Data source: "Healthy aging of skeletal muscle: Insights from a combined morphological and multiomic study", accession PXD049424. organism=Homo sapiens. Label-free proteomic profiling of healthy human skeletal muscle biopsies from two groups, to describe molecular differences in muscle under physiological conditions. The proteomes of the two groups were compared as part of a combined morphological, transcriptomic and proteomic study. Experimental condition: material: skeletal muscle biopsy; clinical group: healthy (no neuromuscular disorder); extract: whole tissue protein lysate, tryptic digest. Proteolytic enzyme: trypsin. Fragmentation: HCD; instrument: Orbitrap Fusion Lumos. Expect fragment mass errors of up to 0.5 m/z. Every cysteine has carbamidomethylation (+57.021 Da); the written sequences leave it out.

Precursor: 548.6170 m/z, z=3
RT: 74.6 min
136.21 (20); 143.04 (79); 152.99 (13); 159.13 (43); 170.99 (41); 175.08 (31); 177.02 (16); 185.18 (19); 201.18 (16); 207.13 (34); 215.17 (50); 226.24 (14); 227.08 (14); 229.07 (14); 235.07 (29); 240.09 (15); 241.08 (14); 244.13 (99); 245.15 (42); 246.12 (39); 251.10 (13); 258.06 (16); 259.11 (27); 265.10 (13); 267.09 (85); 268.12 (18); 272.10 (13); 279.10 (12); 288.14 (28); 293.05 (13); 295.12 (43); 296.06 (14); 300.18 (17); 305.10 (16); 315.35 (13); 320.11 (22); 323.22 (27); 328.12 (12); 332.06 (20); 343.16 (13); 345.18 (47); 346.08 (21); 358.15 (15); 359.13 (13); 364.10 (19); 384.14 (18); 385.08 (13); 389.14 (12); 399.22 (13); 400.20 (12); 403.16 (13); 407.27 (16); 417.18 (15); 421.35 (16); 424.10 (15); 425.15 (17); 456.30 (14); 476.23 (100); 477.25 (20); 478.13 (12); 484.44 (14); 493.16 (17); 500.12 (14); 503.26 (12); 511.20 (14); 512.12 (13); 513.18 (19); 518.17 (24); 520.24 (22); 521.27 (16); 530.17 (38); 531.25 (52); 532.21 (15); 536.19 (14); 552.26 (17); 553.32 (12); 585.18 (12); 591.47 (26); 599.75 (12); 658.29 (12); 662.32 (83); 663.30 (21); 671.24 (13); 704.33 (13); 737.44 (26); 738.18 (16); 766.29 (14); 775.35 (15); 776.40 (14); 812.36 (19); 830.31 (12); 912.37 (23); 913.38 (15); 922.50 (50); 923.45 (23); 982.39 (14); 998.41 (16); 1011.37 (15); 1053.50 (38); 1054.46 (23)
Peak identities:
  175.08 y1
  246.12 y2
  345.18 y3
  476.23 y4
  662.32 y5
  775.35 y6
  922.50 y7
  1053.50 y8
  591.47 y9++
  737.44 y11++
  170.99 b2
  982.39 b8
  229.07 y2-NH3
  328.12 y3-NH3
  704.33 b6-H2O
  143.04 a2
  159.13 immonium W
  477.25 y4 iso1
  663.30 y5 iso1
  923.45 y7 iso1
  1054.46 y8 iso1
Possible sequences:
* AVYEKMFLWMVAR	firm, 99%
Mods: none; Theoretical neutral mass: 1642.8364 Da; Mass error: -4.4 ppm; Bonds covered: 10 of 12; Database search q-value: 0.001; From protein: Myosin-2 (MYH2, Q9UKX2); Position in protein: 433-445; Protein's organism: Homo sapiens; Measured neutral mass: 1642.829 Da; Residues whose order the peaks leave open: A1-V2, Y3-E4